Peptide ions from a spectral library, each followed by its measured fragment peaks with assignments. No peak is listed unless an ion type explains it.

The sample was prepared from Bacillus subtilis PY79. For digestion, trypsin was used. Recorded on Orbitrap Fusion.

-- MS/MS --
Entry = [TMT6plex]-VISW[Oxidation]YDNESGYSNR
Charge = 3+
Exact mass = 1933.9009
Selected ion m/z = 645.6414
# mass/charge	rel_int	Annotation
136.076	781	Y immonium
175.119	149	y1
230.171	1000	intact tag
301.244	176	a1
329.240	417	b1
376.196	126	y3
414.328	66	a2
442.325	337	b2
501.363	74	a3
511.347	232	b3-18
529.358	501	b3
596.283	234	y5
683.316	401	y6
713.424	158	b4-18
731.435	375	b4
794.347	70	y7-18
812.360	131	y7
894.494	63	b5
909.378	67	y8-17
1009.526	139	b6
1024.403	68	y9-17
1041.437	67	y9
P(correct): 0.90

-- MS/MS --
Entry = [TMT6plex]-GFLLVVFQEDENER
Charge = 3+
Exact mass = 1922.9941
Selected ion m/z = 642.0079
# mass/charge	rel_int	Annotation
101.071	50	Q immonium
120.081	401	F immonium
175.119	117	y1
230.171	333	intact tag
418.206	65	y3
434.262	174	b2
519.351	75	a3
547.249	180	y4
547.346	533	b3
632.435	93	a4
660.431	1000	b4
662.276	164	y5
731.505	74	a5
759.499	620	b5
773.309	59	y6-18
791.320	254	y6
858.568	186	b6
901.367	76	y7-18
902.352	155	y7-17
919.378	171	y7
1066.447	306	y8
1165.516	94	y9
P(correct): 0.99

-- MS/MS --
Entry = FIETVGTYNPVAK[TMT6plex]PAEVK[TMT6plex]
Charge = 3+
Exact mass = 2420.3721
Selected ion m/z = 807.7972
# mass/charge	rel_int	Annotation
120.081	434	F immonium
136.076	188	Y immonium
173.129	44	int TV-28
201.124	40	int TV
230.171	757	intact tag
233.165	725	a2
243.135	37	int IE
261.160	304	b2
376.277	328	y1
379.163	31	int TYN
390.203	56	b3
429.303	71	int AK[TMT6plex]
473.240	77	b4-18
475.345	194	y2
491.251	31	b4
556.368	30	y6-18^2
604.390	86	y3
625.426	125	int PVAK[TMT6plex]
675.427	74	y4
754.475	33	y5-18
772.479	1000	y5
1129.738	216	y6
1200.780	301	y7
1396.892	602	y9
1510.936	135	y10
1832.073	204	y13
P(correct): 0.99

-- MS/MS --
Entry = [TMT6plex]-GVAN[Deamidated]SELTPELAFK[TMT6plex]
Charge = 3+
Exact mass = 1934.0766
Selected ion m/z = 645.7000
# mass/charge	rel_int	Annotation
102.055	59	E immonium
120.081	72	F immonium
197.129	29	int LT-18
199.108	188	int TP
215.140	50	int LT
227.104	324	int PE
230.171	369	intact tag
287.193	38	b1
340.188	114	int PEL
358.267	53	a2
376.277	522	y1
386.262	109	b2
411.226	38	int PELA
457.299	84	b3
523.346	515	y2
572.327	387	b4
594.384	500	y3
631.365	30	a5
641.348	120	b5-18
659.359	194	b5
707.469	312	y4
760.407	265	a6
770.391	98	b6-18
788.402	1000	b6
818.500	32	y5-18
836.511	125	y5
873.491	99	a7
901.487	351	b7
933.564	375	y6
974.540	56	a8
984.523	138	b8-18
1002.533	251	b8
1228.630	29	b10
P(correct): 0.99